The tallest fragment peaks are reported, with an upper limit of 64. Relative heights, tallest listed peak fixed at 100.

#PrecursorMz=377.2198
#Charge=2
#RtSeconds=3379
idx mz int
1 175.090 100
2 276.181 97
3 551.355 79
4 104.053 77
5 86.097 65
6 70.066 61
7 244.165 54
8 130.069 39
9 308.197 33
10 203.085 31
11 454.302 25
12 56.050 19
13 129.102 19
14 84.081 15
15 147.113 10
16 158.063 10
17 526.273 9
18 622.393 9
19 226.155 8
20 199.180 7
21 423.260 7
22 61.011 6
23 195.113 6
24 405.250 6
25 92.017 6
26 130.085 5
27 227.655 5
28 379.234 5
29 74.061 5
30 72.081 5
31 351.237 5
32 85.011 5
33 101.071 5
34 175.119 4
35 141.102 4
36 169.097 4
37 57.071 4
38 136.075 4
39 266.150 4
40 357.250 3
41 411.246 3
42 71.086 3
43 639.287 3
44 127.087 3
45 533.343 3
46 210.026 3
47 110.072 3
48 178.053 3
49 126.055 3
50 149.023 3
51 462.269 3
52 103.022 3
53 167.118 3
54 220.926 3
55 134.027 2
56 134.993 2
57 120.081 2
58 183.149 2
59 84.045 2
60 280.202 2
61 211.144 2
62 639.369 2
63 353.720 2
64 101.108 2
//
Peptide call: MAPPLPK (prob. 50%); or MAPPIPK (prob. 50%)
Fragment annotation for the first candidate:
Imm-P	70.066
Imm-K-NH3	84.081
Imm-L/I	86.097
Imm-K	101.108
Imm-M	104.053
y1-H2O	129.102
y1-NH3	130.085
int(AP-CO)	141.102
y1	147.113
int(PP-CO)	167.118
int(AP)	169.097
a2	175.090
int(PL-CO)	183.149
int(PP)	195.113
b2	203.085
int(PL)	211.144
y2-H2O	226.155
y4^2+	227.655
y2	244.165
int(APP)	266.150
y5^2+	276.181
int(PPL)	308.197
y3	357.250
int(APPL)	379.234
int(PPLP)	405.250
y4	454.302
y5	551.355
y6	622.393

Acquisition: Peptides were produced with trypsin as the protease. The instrument was Q Exactive.